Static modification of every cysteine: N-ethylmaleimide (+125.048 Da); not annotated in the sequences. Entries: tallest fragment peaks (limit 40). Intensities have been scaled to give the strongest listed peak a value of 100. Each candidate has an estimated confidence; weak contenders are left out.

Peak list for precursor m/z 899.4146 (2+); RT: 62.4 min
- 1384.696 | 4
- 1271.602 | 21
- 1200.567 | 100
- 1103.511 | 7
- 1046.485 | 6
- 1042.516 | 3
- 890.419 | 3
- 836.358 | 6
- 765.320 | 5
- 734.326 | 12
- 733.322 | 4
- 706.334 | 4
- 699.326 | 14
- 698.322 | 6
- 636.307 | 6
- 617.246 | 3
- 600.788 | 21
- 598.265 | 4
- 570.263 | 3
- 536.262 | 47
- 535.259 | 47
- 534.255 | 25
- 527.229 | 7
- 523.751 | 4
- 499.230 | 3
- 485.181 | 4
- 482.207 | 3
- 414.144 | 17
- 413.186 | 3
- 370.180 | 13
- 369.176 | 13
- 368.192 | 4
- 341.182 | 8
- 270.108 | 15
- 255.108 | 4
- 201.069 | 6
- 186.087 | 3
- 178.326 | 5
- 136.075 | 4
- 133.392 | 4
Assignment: ANCIAPGPIAGTEGMDR
Confidence in the match: 99%
Modifications: only the fixed ones; Calculated monoisotopic mass: 1796.8186 Da; Precursor mass error: -2.2 ppm; Intensity explained: 49%; Bond coverage: 8 of 16; Neutral mass: 1796.815 Da
Ion assignments:
| m/z | ion |
|---|---|
| 765.320 | y7 |
| 836.358 | y8 +A |
| 1046.485 | y10 +PI |
| 523.751 | y10 2+ |
| 1103.511 | y11 +G |
| 1200.567 | y12 +P |
| 600.788 | y12 2+ |
| 1271.602 | y13 +A |
| 636.307 | y13 2+ |
| 1384.696 | y14 +I |
| 186.087 | b2 +AN |
| 414.144 | b3 +C |
| 527.229 | b4 +I |
| 598.265 | b5 +A |
| 734.326 | b7-H2O |
| 499.230 | a4 |
| 890.419 | p-H2O 2+ |
| 413.186 | int(CIA) |

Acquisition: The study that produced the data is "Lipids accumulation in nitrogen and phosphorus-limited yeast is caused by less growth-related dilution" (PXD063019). The study covers Yarrowia lipolytica and Rhodotorula toruloides. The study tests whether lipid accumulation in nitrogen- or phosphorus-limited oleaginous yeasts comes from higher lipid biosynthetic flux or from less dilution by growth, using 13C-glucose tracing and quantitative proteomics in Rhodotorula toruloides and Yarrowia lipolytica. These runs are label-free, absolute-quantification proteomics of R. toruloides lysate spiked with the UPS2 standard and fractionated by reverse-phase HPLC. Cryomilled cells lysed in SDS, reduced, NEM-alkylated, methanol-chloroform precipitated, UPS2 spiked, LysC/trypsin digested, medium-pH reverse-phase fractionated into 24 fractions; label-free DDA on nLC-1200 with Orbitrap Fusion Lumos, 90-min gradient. Recorded for this sample: strain: IFO0880; material: cells; method: label-free data-dependent acquisition, Orbitrap Fusion Lumos. Digest: trypsin. For these spectra the fragmentation method was HCD.